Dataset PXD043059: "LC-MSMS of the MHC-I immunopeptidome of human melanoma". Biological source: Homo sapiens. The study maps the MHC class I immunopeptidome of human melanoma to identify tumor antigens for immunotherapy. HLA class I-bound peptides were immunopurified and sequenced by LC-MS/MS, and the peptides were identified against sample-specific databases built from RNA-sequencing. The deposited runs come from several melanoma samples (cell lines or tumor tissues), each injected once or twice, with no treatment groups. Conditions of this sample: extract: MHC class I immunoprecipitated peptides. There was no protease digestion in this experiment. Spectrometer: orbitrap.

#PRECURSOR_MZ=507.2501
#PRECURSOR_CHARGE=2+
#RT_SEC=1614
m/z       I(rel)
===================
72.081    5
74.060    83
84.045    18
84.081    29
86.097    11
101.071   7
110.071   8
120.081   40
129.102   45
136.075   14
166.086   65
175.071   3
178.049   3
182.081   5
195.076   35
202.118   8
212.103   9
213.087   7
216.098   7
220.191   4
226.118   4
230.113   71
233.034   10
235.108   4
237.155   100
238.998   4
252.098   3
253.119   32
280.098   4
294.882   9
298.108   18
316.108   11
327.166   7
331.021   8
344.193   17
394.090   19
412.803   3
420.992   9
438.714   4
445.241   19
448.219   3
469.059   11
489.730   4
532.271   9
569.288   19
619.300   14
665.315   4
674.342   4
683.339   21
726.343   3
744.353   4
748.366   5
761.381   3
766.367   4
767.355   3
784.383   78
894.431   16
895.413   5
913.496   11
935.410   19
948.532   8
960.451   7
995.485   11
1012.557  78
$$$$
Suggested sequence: TQTNKTSSF
Posterior probability: 0.99
Modified residues: none | Formula: C42H68N12O17 | Calculated monoisotopic mass: 1012.4825 Da | Mass error: +3.1 ppm | Explained intensity: 53% | Backbone bonds with an ion: 6 of 8 | From protein: Probable E3 ubiquitin-protein ligase DTX2 (DTX2, Q86UW9) | Observed mass: 1012.486 Da
Matched peaks: a1 at 74.060, imm(Q-NH3) at 84.045, imm(K-NH3) at 84.081, imm(Q) at 101.071, imm(F) at 120.081, y1 at 166.086, internal-SS at 175.071, a2 at 202.118, b2-H2O at 212.103, b2-NH3 at 213.087, internal-TN at 216.098, b2 at 230.113, y2-H2O at 235.108, y2 at 253.119, internal-TNK at 344.193, internal-TNKT at 445.241, y8-NH3 2+ at 448.219, y5 at 569.288, y6-H2O at 665.315, b6 at 674.342, y6 at 683.339, b7-NH3 at 744.353, b7 at 761.381, y7-H2O at 766.367, y7-NH3 at 767.355, y7 at 784.383, y8-H2O at 894.431, y8-NH3 at 895.413